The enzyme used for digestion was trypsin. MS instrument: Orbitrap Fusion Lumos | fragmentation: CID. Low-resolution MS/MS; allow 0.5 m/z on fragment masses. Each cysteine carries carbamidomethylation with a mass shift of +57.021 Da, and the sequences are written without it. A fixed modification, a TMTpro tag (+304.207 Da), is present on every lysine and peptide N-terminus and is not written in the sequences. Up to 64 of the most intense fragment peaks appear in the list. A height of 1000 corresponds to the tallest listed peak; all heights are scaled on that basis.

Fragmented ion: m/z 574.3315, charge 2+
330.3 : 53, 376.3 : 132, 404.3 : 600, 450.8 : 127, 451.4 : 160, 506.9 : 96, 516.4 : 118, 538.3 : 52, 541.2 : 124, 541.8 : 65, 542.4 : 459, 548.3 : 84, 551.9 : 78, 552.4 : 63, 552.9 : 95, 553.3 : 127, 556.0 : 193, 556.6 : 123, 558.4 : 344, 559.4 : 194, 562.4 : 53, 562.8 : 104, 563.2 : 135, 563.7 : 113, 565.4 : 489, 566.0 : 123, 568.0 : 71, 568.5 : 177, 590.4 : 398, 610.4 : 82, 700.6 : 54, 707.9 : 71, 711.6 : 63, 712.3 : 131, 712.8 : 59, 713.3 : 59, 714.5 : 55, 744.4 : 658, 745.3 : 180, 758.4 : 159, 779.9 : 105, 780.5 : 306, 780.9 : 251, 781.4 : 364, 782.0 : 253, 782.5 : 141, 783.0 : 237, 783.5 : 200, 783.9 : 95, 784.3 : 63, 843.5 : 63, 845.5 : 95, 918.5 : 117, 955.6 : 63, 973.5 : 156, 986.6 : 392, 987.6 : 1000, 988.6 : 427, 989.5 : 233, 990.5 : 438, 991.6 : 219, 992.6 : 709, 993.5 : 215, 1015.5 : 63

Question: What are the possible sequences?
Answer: VWPASQR (confidence 98%)

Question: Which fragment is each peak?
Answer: 558.4 [y(5)] | 744.4 [y(6)] | 404.3 [b(1)] | 590.4 [b(2)] | 758.4 [b(4)] | 845.5 [b(5)] | 973.5 [b(6)] | 955.6 [b(6)-H2O] | 376.3 [a(1)] | 562.4 [a(2)] | 565.4 [precursor-H2O^2+] | 745.3 [y(6) 13C]

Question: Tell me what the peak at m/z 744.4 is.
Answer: For m/z 744.4, the assignment is y(6): the last 6 residues (WPASQR), charge 1+.

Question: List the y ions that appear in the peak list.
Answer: y5 and y6.

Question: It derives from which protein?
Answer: Ceramide transfer protein (CERT1, Q9Y5P4), residues 498 to 504.

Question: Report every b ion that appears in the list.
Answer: b1, b2, b4, b5 and b6.